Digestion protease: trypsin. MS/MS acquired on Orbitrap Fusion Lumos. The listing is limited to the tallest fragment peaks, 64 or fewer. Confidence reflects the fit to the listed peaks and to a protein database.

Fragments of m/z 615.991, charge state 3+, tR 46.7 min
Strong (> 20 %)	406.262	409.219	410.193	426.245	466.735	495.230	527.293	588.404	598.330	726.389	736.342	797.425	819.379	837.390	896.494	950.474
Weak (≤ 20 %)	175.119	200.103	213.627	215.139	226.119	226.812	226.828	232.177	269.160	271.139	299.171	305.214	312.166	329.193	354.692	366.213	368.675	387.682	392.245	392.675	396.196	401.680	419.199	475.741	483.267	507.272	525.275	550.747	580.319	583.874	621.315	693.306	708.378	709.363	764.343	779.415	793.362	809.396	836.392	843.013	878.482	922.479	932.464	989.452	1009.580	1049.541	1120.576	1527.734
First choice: (tmtpro)-SDNDTIVAQATPPGR (prob. 99%)
Mods: a TMTpro tag on the N-terminus | Formula: C71[13C]7H129N21[15N]2O28 | Explained intensity: 70% | Cleavages seen: 13 of 14 | Order taken from the database: P13-G14
Explained peaks:
m/z 175.119: y1
m/z 200.103: internal AQ
m/z 213.627: y4²⁺
m/z 215.139: internal TI
m/z 271.139: internal AQA
m/z 299.171: internal VAQ
m/z 305.214: whole tag
m/z 312.166: y3-NH3
m/z 329.193: y3
m/z 354.692: y7-H2O²⁺
m/z 392.245: b1
m/z 409.219: y4-NH3
m/z 426.245: y4
m/z 507.272: b2
m/z 527.293: y5
m/z 580.319: y6-H2O
m/z 598.330: y6
m/z 621.315: b3
m/z 708.378: y7-H2O
m/z 709.363: y7-NH3
m/z 726.389: y7
m/z 736.342: b4
m/z 779.415: y8-H2O
m/z 797.425: y8
m/z 809.396: a5
m/z 819.379: b5-H2O
m/z 837.390: b5
m/z 878.482: y9-H2O
m/z 896.494: y9
m/z 922.479: a6
m/z 932.464: b6-H2O
m/z 950.474: b6
m/z 1009.580: y10
m/z 1049.541: b7
m/z 1120.576: b8